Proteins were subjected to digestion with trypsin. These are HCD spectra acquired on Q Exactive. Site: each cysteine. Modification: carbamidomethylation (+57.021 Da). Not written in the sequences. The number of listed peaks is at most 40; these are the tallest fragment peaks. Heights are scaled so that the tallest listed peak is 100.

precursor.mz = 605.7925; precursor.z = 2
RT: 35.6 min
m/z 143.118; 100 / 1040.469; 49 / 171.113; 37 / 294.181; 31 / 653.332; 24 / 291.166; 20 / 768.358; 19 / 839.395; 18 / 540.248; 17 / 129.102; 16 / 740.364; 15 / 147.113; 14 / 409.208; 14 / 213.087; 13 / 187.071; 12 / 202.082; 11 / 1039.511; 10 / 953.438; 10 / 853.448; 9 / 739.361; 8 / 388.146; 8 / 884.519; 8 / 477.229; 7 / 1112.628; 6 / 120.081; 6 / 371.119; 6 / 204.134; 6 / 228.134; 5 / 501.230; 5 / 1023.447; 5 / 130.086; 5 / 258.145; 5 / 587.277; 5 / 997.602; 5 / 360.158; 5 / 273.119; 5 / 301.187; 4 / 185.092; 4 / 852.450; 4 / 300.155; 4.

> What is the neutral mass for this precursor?
By the relation M = (m/z − 1.00728) × 2, M is 1209.570 Da.

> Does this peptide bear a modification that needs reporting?
No modifications to list.

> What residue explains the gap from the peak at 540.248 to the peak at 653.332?
A residue mass of 113.084, that of leucine or isoleucine (L/I), matches the observed gap of 113.084.

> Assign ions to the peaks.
{"147.113": "y1+ +K", "294.181": "y2+ +F", "409.208": "y3+ +D", "540.248": "y4+ +M", "653.332": "y5+ +L", "768.358": "y6+ +D", "839.395": "y7+ +A", "953.438": "y8+ +N", "1040.469": "y9+ +S", "171.113": "b2+ +AV", "258.145": "b3+ +S", "129.102": "y1-H2O+", "130.086": "y1-NH3+", "1023.447": "y9-NH3+", "143.118": "a2+", "187.071": "internal-AD", "202.082": "internal-SN", "273.119": "internal-SNA", "300.155": "internal-ADL", "360.158": "internal-DLM", "388.146": "internal-SNAD", "120.081": "imm. F"}

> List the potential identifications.
AVSNADLMDFK
Estimated confidence: 99%

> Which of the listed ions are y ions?
y1, y2, y3, y4, y5, y6, y7, y8 and y9.

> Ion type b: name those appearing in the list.
b2 and b3.

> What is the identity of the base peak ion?
The peak at m/z 143.118 is assigned to a2+, which represents the first 2 residues (AV), charge 1+, minus CO.